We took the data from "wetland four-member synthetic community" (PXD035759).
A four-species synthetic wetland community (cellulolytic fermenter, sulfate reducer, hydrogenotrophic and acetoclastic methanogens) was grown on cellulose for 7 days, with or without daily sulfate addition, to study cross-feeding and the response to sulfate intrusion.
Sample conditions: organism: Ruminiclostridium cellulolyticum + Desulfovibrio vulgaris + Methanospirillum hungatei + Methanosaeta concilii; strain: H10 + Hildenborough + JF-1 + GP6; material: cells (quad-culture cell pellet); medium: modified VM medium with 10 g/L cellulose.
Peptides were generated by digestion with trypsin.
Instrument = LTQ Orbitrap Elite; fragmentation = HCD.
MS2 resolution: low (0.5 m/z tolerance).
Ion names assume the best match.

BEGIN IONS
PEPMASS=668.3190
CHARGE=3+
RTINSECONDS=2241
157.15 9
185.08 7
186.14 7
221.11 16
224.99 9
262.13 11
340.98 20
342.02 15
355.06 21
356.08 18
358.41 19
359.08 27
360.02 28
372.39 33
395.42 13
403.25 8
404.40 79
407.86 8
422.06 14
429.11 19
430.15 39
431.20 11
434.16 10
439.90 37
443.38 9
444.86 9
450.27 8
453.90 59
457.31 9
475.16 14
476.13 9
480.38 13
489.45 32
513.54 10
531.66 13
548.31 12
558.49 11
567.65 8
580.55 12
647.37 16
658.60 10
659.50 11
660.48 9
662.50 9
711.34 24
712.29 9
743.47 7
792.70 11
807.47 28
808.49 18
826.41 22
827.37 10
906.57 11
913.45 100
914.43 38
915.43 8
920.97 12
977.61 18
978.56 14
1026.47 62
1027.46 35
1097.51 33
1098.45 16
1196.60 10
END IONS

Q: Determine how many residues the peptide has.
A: 18 residues in total.

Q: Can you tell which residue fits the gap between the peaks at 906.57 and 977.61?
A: Peak-to-peak difference 71.04; matches alanine (A), residue mass 71.04.

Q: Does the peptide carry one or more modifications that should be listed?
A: Yes. What should be reported: oxidation on M7.

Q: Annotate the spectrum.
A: 262.13 y_2; 434.16 y_4; 548.31 y_5; 711.34 y_6; 826.41 y_7; 913.45 y_8; 457.31 y_8^2+; 1026.47 y_9; 1097.51 y_10; 1196.60 y_11; 221.11 b_2; 450.27 b_4; 807.47 b_7; 404.40 b_7^2+; 906.57 b_8; 453.90 b_8^2+; 977.61 b_9; 489.45 b_9^2+; 480.38 b_9-18^2+; 580.55 b_11-18^2+; 662.50 parent-18^3+; 712.29 y_6 iso1; 808.49 b_7 iso1; 827.37 y_7 iso1; 914.43 y_8 iso1; 978.56 b_9 iso1; 1027.46 y_9 iso1; 1098.45 y_10 iso1

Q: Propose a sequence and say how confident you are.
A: YGKTPLM[Oxidation]VAISDYNGDDK
Confidence: near certain

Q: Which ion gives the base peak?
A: The peak at m/z 913.45 is assigned to y_8, which represents the last 8 residues (SDYNGDDK), charge 1+.

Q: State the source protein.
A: Ankyrin (Ccel_1493, B8I220, Ruminiclostridium cellulolyticum), residues 73 to 90.